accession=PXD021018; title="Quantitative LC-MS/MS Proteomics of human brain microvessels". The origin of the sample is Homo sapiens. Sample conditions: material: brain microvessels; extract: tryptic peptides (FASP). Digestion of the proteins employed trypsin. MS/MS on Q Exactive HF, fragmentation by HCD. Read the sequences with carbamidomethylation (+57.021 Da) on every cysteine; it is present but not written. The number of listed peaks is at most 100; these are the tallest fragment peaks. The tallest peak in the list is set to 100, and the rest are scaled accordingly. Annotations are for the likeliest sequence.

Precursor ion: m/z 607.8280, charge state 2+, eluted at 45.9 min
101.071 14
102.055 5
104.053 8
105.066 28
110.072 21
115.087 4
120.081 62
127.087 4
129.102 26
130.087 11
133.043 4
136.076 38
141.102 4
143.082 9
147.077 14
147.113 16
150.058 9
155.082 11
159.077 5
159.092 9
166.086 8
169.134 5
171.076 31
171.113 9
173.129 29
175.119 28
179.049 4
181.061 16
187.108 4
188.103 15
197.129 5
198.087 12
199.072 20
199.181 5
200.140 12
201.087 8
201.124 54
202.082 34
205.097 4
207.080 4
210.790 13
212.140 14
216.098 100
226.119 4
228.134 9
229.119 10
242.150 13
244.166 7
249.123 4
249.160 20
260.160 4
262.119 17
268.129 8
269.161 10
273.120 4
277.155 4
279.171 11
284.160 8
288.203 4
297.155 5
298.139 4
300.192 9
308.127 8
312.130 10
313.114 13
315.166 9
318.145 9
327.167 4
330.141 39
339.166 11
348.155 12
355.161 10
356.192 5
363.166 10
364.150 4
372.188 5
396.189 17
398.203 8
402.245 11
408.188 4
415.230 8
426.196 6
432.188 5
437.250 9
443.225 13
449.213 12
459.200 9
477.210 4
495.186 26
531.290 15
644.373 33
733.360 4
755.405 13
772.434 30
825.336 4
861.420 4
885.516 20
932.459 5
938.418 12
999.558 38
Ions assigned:
175.119 → y1 +R
288.203 → y2 +L
402.245 → y3 +N
531.290 → y4 +E
644.373 → y5 +L
772.434 → y6 +Q
885.516 → y7 +L
999.558 → y8 +N
216.098 → b2 +SQ
330.141 → b3 +N
443.225 → b4 +L
755.405 → y6-NH3
198.087 → b2-H2O
199.072 → b2-NH3
312.130 → b3-H2O
313.114 → b3-NH3
426.196 → b4-NH3
188.103 → a2
415.230 → a4
356.192 → int. QNL
101.071 → immonium Q
102.055 → immonium E
Sequence: SQNLQLENLR (99%)
Mods: none
Formula: C50H87N17O18
Calculated mass: 1213.6415 Da
Cleavages seen: 8 of 9
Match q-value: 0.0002
Termini: one end was not made by the enzyme